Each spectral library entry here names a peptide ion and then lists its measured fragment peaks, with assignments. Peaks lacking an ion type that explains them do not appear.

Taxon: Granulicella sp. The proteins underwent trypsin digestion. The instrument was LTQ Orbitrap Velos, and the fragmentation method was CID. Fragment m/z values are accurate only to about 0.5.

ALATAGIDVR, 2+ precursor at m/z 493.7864
185.1 8 b(2)
274.2 15 y(2)
339.2 4 b(4)-H2O
357.2 8 b(4)
389.2 10 y(3)
401.8 10 y(8)²⁺
410.2 14 b(5)-H2O
411.2 2 b(5)-H2O M+1
428.2 20 b(5)
429.2 3 b(5) M+1
467.3 4 b(6)-H2O
468.4 2 b(6)-H2O M+1
484.9 100 p-H2O²⁺
502.3 5 y(4)
559.3 56 y(5)
560.4 11 y(5) M+1
598.4 6 b(7)
599.4 2 b(7) M+1
630.4 23 y(6)
631.4 5 y(6) M+1
695.4 5 b(8)-H2O
696.5 3 b(8)-H2O M+1
731.4 21 y(7)
732.5 6 y(7) M+1
802.4 37 y(8)
803.4 11 y(8) M+1
Est. probability: 99%

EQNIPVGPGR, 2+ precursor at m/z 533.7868
329.2 4 y(3)
354.2 9 b(3)-H2O
372.2 4 b(3)
386.2 7 y(4)
387.2 1 y(4) M+1
457.3 2 a(4)
467.1 30 b(4)-H2O
485.2 17 b(4)
524.9 14 p-H2O²⁺
582.4 100 y(6)
583.4 26 y(6) M+1
681.4 2 b(6)
695.5 2 y(7)
696.5 1 y(7) M+1
809.6 6 y(8)
810.6 2 y(8) M+1
Est. probability: 99%

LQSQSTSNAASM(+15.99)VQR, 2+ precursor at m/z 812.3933
303.1 39 y(2)
402.2 36 y(3)
439.2 12 b(4)-H2O
457.1 28 b(4)
549.2 25 y(4)
636.3 100 y(5)
637.4 33 y(5) M+1
645.4 11 b(6)
692.1 69 y(13)²⁺
707.4 91 y(6)
755.9 21 y(14)²⁺
778.4 66 y(7)
779.2 22 y(7) M+1
892.4 42 y(8)
917.4 31 b(9)
979.4 98 y(9)
980.5 25 y(9) M+1
988.5 26 b(10)
1080.4 83 y(10)
1081.6 25 y(10) M+1
1167.6 63 y(11)
1168.7 13 y(11) M+1
1222.5 19 b(12)
1295.7 34 y(12)
1321.7 23 b(13)
1382.7 74 y(13)
1383.7 22 y(13) M+1
Est. probability: 99%